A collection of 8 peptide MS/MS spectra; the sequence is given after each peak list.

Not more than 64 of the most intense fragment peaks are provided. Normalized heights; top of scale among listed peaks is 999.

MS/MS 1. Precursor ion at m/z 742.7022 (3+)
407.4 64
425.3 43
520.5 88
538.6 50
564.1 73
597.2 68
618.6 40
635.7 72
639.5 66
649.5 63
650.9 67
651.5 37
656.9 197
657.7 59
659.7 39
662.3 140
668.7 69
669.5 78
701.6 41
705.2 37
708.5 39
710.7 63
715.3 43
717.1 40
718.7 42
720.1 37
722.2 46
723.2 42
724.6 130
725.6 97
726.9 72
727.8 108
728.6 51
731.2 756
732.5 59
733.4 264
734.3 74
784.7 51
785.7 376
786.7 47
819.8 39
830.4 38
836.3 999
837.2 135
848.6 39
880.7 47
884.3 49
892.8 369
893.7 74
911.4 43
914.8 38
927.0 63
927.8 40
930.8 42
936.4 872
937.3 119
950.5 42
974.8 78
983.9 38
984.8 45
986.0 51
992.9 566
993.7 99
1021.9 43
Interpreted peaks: 836.3 [y14(2+)], 936.4 [y16(2+)], 992.9 [y17(2+)], 785.7 [y13(2+)], 892.8 [y15(2+)], 662.3 [y17(3+)], 727.8 [y12-H2O(2+)]
Putative peptide: ELLSLTPHPEGGFFYESFR
Certainty: 0.95
Close rivals: nothing close
Elemental formula: C105H148N24O30
Calculated mass: 2225.0793 Da
Protein match: DUF985 domain-containing protein (SELMODRAFT_88342, D8R9U1)
Location: 9-27
Organism: Selaginella moellendorffii
Precursor neutral mass: 2225.085 Da

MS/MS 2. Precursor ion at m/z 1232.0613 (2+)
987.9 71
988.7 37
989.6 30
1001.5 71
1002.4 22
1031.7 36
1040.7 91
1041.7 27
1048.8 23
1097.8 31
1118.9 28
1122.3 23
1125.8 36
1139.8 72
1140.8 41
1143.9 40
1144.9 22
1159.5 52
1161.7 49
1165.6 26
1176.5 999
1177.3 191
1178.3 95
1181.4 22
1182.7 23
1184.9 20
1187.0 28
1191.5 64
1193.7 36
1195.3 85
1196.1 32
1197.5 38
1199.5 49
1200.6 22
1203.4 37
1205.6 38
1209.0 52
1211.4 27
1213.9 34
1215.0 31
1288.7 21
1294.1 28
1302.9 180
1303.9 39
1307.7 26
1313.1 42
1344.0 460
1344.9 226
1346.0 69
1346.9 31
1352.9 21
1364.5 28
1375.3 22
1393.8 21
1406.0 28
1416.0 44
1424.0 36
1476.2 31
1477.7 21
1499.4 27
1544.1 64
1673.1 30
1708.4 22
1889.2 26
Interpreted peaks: 1302.9 [y11], 1040.7 [y9], 1139.8 [y10], 1544.1 [y14], 1161.7 [b11], 1416.0 [y12], 1140.8 [y10 isotope], 1303.9 [y11 isotope], 1031.7 [b10-NH3], 1424.0 [b13], 1673.1 [y15], 1406.0 [b13-H2O], 1041.7 [y9 isotope], 1889.2 [y17], 1307.7 [b12-NH3], 1048.8 [b10]
Putative peptide: QAEM[Oxidation]VTDEGAIYVTSNAGYNWK
Certainty: 0.90
Close rivals: nothing close
Elemental formula: C107H159N27O38S
Calculated mass: 2462.1060 Da
Precursor neutral mass: 2462.108 Da

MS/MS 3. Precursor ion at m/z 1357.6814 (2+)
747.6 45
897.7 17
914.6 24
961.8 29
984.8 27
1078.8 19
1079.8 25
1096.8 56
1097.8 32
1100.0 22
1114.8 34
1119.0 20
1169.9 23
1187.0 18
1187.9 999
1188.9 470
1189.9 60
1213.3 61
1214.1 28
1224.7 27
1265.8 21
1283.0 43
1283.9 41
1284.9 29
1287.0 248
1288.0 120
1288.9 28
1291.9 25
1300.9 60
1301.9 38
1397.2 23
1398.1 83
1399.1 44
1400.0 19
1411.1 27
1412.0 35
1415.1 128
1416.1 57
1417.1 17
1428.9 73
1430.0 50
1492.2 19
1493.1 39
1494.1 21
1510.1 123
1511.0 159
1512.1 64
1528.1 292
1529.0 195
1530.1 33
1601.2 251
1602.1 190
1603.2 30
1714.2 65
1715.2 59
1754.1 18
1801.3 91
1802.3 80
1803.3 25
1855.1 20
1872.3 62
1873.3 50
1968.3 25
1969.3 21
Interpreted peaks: 1187.9 [y11], 1188.9 [y11 isotope], 1528.1 [b15], 1601.2 [y14], 1287.0 [y12], 1529.0 [b15 isotope], 1602.1 [y14 isotope], 1511.0 [b15-NH3], 1415.1 [y13], 1510.1 [b15-H2O], 1288.0 [y12 isotope], 1801.3 [y16], 1398.1 [y13-NH3], 1802.3 [y16 isotope], 1428.9 [b14], 1714.2 [y15], 1512.1 [b15-NH3 isotope], 1872.3 [y17], 1300.9 [b13], 1715.2 [y15 isotope], 1416.1 [y13 isotope], 1096.8 [b12-H2O], 1873.3 [y17 isotope], 1430.0 [b14 isotope], 747.6 [y7], 1399.1 [y13-NH3 isotope], 1283.0 [b13-H2O], 1301.9 [b13 isotope], 1412.0 [b14-NH3], 1114.8 [b12], 961.8 [y9], 1411.1 [b14-H2O], 984.8 [b11-NH3], 1968.3 [b19], 914.6 [b10], 1397.2 [y13-H2O], 1169.9 [y11-H2O], 1969.3 [b19 isotope], 1855.1 [b18], 1754.1 [b17], 897.7 [b10-NH3]
Putative peptide: GANSVEGVEASLWQVPETLSEDVLGK
Certainty: 0.90
Close rivals: nothing close
Elemental formula: C118H188N30O43
Calculated mass: 2713.3447 Da
Protein match: NAD(P)H dehydrogenase (quinone) (SELMODRAFT_151339, D8RPY6)
Location: 26-51
Organism: Selaginella moellendorffii
Precursor neutral mass: 2713.348 Da

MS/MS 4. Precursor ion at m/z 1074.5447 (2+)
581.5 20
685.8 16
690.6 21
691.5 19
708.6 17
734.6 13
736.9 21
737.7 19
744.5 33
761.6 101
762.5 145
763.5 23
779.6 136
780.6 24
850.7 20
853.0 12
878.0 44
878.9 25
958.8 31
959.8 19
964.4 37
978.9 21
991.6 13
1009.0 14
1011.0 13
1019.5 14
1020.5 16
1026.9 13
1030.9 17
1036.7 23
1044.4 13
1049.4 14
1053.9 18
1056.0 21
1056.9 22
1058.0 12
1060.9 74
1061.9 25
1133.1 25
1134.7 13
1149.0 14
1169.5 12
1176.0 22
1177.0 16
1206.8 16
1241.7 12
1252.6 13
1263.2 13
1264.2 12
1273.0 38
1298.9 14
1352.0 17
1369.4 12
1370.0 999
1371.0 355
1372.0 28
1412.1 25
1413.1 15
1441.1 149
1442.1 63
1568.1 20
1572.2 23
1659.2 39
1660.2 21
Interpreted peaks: 1370.0 [y13], 1371.0 [y13 isotope], 1441.1 [y14], 762.5 [b7-NH3], 779.6 [b7], 761.6 [b7-H2O], 1060.9 [y10], 1442.1 [y14 isotope], 1659.2 [y16], 1273.0 [y12], 1061.9 [y10 isotope], 1412.1 [b13], 780.6 [b7 isotope], 763.5 [b7-NH3 isotope], 1572.2 [y15], 1176.0 [y11], 690.6 [b6-H2O], 1660.2 [y16 isotope], 1568.1 [b15], 1177.0 [y11 isotope], 1413.1 [b13 isotope]
Putative peptide: FENVSMAPPDPILGVSEAFK
Certainty: 0.90
Close rivals: nothing close
Elemental formula: C98H150N22O30S
Calculated mass: 2147.0609 Da
Precursor neutral mass: 2147.075 Da

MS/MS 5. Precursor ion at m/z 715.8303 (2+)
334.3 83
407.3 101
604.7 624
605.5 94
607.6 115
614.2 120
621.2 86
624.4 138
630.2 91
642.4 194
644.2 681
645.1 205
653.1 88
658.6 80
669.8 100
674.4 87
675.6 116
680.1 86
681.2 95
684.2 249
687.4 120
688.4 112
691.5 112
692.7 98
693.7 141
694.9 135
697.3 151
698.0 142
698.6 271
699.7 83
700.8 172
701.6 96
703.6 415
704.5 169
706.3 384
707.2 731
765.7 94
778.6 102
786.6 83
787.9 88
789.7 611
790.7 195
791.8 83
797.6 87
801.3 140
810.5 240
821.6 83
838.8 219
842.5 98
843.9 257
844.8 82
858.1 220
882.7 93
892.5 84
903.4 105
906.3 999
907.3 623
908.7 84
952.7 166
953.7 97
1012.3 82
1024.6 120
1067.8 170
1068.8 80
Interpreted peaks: 707.2 [prec-H2O(2+)], 789.7 [y7], 790.7 [y7 isotope], 642.4 [b5], 1067.8 [y9], 952.7 [y8], 624.4 [b5-H2O], 1024.6 [b9], 407.3 [y3], 953.7 [y8 isotope], 1068.8 [y9 isotope]
Putative peptide: M[Oxidation]SEDYPDAVFLK
Certainty: 0.90
Close rivals: nothing close
Elemental formula: C64H95N13O22S
Calculated mass: 1429.6435 Da
Protein match: Thioredoxin domain-containing protein (SELMODRAFT_77812, D8QRC3)
Location: 23-34
Organism: Selaginella moellendorffii
Precursor neutral mass: 1429.646 Da

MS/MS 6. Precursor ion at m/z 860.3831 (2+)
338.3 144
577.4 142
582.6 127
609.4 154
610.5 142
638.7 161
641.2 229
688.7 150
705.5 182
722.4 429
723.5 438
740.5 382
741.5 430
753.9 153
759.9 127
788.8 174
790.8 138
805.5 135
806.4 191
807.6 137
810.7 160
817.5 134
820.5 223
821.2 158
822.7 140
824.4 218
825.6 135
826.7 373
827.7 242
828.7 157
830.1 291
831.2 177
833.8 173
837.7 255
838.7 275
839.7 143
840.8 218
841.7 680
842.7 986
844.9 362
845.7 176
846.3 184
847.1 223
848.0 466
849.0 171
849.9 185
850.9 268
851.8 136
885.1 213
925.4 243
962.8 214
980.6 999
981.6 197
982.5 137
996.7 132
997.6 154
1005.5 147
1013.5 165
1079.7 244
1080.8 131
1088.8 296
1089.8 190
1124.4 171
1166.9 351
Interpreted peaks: 980.6 [y8], 723.5 [b6-NH3], 722.4 [b6-H2O], 740.5 [b6], 1166.9 [y10], 1079.7 [y9], 641.2 [b5], 981.6 [y8 isotope], 705.5 [y12(2+)], 338.3 [y2], 1080.8 [y9 isotope], 582.6 [y4]
Putative peptide: YFDQSVDPSVEDYR
Certainty: 0.90
Close rivals: nothing close
Elemental formula: C76H106N18O28
Calculated mass: 1718.7424 Da
Precursor neutral mass: 1718.752 Da

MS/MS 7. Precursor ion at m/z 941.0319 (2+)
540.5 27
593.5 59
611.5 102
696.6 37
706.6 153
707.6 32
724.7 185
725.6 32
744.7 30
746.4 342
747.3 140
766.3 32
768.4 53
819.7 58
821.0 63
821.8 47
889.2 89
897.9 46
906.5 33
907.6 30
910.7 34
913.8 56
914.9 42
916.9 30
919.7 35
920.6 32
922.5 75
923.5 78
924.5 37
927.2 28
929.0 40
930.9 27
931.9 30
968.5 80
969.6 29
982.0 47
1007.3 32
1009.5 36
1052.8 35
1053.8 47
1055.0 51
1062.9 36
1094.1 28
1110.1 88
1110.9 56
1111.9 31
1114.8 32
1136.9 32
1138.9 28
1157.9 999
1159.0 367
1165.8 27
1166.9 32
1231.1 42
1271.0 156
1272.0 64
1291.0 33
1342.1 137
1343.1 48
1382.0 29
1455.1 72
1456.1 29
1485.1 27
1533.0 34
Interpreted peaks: 1157.9 [y11], 1159.0 [y11 isotope], 724.7 [b7], 1271.0 [y12], 706.6 [b7-H2O], 1342.1 [y13], 611.5 [b6], 1455.1 [y14], 1272.0 [y12 isotope], 593.5 [b6-H2O], 819.7 [y8], 1343.1 [y13 isotope], 696.6 [a7], 1062.9 [b10], 1291.0 [b13], 725.6 [b7 isotope], 707.6 [b7-H2O isotope], 744.7 [y7-H2O], 1456.1 [y14 isotope], 540.5 [b5]
Putative peptide: TPEVIALPIQGGNPAYLK
Certainty: 0.90
Close rivals: nothing close
Elemental formula: C87H141N21O25
Calculated mass: 1880.0407 Da
Precursor neutral mass: 1880.049 Da

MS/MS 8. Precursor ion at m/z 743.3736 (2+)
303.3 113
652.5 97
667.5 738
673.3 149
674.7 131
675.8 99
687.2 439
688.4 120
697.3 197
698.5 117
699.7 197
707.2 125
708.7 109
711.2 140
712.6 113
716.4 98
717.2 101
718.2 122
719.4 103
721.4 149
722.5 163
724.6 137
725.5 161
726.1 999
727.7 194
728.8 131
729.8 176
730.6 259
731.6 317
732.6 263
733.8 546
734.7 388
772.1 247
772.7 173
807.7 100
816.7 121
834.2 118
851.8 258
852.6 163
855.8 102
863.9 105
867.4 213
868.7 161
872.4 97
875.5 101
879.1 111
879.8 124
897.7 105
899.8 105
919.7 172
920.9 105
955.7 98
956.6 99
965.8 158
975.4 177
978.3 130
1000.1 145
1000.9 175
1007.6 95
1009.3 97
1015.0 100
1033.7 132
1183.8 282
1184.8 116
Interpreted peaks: 687.2 [y11(2+)], 1183.8 [b10], 919.7 [y7], 1033.7 [y8], 1184.8 [b10 isotope], 303.3 [y2], 955.7 [b8]
Putative peptide: IPLENWSDLDQR
Certainty: 0.95
Close rivals: nothing close
Elemental formula: C65H100N18O22
Calculated mass: 1484.7260 Da
Protein match: FAD-binding domain-containing protein (SELMODRAFT_429341, D8T5V1)
Location: 291-302
Organism: Selaginella moellendorffii
Precursor neutral mass: 1484.733 Da

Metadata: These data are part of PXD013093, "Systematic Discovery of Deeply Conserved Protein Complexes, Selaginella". The biological material was derived from Selaginella moellendorffii. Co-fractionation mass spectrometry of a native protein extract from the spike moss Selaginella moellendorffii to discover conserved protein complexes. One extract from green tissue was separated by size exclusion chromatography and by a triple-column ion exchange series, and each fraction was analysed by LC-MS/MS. Proteins were cut into peptides with trypsin. Mass spectrometer: Orbitrap Fusion Lumos. Expect fragment mass errors of up to 0.5 m/z.